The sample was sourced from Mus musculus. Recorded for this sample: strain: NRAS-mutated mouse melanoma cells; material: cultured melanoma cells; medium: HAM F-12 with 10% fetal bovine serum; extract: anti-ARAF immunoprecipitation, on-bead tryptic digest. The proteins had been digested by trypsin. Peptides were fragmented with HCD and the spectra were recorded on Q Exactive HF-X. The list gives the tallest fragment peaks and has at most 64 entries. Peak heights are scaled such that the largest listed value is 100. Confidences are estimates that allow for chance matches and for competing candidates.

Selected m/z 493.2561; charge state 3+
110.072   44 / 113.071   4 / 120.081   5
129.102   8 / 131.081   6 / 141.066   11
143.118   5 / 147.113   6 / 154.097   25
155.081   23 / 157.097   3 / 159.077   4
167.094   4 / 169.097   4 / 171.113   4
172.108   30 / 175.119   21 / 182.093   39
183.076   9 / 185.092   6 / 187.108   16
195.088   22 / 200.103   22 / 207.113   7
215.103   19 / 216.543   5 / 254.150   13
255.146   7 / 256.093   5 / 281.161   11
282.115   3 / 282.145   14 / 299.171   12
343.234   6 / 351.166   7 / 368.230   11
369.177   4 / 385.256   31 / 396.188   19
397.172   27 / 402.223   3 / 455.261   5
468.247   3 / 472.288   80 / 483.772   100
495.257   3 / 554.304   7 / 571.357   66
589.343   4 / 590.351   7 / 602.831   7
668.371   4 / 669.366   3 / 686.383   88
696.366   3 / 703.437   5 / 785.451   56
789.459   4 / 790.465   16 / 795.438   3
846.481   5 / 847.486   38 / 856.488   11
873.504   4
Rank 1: GTDPSFDSSLKPVK
Reliability: 0.90
Modifications: none; Elemental formula: C65H104N16O23; Cleavages seen: 6 of 13; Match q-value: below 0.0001; Source protein: Roquin-1 (Rc3h1, Q4VGL6); Measured neutral mass: 1476.746 Da; Order not fixed by the main ion series: G1-T2, S5-F6, D7-K11, P12-V13
Fragment annotation: 120.081 -> Imm-F; 129.102 -> y1-H2O; 131.081 -> a2; 141.066 -> b2-H2O; 147.113 -> y1; 159.077 -> b2; 256.093 -> b3-H2O; 343.234 -> y3; 402.223 -> y11+++; 554.304 -> y10++; 602.831 -> y11++; 873.504 -> y8
Another precursor seems to contribute: HGSLGFLPR/2 at m/z 492.27, with 175.119 -> y1; 195.088 -> b2; 385.256 -> y3; 589.343 -> y5; 789.459 -> y7; 846.481 -> y8